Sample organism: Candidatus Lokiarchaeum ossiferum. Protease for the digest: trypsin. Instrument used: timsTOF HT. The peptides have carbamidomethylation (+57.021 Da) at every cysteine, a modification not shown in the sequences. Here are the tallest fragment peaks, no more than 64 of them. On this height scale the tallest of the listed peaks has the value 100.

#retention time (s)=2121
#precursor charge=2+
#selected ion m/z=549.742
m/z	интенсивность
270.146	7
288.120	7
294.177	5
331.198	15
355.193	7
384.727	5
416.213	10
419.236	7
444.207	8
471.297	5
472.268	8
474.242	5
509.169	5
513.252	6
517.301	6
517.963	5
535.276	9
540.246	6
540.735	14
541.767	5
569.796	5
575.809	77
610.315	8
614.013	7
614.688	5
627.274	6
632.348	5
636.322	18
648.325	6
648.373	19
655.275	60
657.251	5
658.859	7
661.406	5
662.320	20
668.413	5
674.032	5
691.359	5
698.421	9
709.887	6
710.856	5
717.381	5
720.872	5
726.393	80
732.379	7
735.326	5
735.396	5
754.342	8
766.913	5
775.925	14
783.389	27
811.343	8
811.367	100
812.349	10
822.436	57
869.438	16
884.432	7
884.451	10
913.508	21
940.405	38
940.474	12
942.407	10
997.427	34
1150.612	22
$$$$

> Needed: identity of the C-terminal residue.
The residue is lysine (K).

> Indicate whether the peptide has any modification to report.
No modifications to list.

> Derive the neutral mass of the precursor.
That works out to 1097.469 Da: (m/z − 1.00728) × 2.

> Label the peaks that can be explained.
y2 (294.18), y4 (540.25), y5 (655.28), y6 (754.34), y7 (811.37), y8 (940.41), y9 (997.43), b3 (288.12), b5 (444.21), a5 (416.21), p-18^2+ (540.74), int(DDMF) (509.17)

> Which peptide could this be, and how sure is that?
TGEGVDDMFK
Match confidence: high
Alternatives: -

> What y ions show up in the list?
y2, y4, y5, y6, y7, y8 and y9.

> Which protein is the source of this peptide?
GTP-binding protein (NEF87_002033, A0ABY6HQG9), residues 294 to 303.

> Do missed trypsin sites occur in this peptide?
No missed cleavages.